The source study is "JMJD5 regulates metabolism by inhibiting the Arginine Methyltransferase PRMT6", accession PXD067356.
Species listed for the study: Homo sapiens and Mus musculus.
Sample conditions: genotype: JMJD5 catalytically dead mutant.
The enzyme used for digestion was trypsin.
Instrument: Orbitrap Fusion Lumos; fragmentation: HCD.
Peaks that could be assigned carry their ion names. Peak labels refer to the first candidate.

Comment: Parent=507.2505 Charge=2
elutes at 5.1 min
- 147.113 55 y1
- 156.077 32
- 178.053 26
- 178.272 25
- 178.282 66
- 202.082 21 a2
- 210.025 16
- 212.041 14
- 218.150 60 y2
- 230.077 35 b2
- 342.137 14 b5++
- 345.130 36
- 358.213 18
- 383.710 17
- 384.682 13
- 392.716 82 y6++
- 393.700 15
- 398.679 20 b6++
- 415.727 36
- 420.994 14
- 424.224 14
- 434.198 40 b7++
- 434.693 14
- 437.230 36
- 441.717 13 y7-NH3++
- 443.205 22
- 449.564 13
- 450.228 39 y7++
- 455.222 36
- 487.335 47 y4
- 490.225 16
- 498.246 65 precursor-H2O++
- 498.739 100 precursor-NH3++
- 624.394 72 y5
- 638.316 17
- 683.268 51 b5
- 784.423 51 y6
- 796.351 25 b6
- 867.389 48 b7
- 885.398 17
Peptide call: NDC(cam)HRIAK - 0.99
Elemental formula: C40H68N16O13S; Calculated mass: 1012.4872 Da; Share of listed intensity explained: 62%; Bonds covered: 7 of 7; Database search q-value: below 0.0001; Order not shown by the fragments: none